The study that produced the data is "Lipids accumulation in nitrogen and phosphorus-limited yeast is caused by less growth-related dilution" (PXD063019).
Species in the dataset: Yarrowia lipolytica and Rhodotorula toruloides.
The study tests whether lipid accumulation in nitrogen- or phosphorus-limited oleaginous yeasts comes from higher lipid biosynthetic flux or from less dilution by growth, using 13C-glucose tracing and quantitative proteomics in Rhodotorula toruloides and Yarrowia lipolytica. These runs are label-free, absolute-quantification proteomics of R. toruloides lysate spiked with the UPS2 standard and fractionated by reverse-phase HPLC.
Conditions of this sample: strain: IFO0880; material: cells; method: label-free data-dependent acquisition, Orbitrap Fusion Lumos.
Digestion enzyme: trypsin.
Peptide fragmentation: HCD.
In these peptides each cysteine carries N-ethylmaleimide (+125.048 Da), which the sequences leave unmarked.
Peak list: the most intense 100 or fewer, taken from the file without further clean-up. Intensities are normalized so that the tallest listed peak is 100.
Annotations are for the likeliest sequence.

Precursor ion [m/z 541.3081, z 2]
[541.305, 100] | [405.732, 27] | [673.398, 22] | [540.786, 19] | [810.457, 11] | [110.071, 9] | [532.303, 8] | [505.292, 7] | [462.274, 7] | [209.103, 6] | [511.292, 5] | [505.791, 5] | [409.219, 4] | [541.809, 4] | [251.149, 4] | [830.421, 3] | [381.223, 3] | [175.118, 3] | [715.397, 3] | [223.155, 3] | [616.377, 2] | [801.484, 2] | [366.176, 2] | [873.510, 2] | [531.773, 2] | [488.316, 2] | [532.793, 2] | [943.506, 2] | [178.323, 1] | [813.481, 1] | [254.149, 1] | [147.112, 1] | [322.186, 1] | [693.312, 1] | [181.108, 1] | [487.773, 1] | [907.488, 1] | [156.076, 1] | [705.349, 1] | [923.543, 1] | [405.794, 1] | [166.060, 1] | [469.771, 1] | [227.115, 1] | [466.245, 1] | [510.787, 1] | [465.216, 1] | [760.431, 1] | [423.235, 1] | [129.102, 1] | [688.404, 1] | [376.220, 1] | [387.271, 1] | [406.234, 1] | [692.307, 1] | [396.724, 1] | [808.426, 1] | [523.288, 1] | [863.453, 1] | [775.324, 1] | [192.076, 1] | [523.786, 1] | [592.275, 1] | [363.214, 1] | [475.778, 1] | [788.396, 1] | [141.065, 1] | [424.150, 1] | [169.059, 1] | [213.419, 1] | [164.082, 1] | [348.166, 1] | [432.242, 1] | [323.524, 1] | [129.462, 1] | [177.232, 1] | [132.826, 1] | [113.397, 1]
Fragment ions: imm. H (110.071) | b2-H2O (141.065) | y1 (175.118) | internal IH-CO (223.155) | internal IH (251.149) | b3-H2O (254.149) | a4 (381.223) | y3 (387.271) | y7-H2O^2 (396.724) | y7^2 (405.732) | y7^2 13C (406.234) | b4 (409.219) | y8^2 (462.274) | b5 (466.245) | y4 (488.316) | parent-H2O^2 (532.303) | parent-NH3^2 (532.793) | parent^2 (541.305) | parent^2 13C (541.809) | y5 (616.377) | y6 (673.398) | b8 (808.426) | y7 (810.457) | y8 (923.543)
Best hit: ASIHGQTLVR 99%
Modifications: none
Calculated monoisotopic mass: 1080.6040 Da
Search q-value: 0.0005
Specificity: one end was not made by the enzyme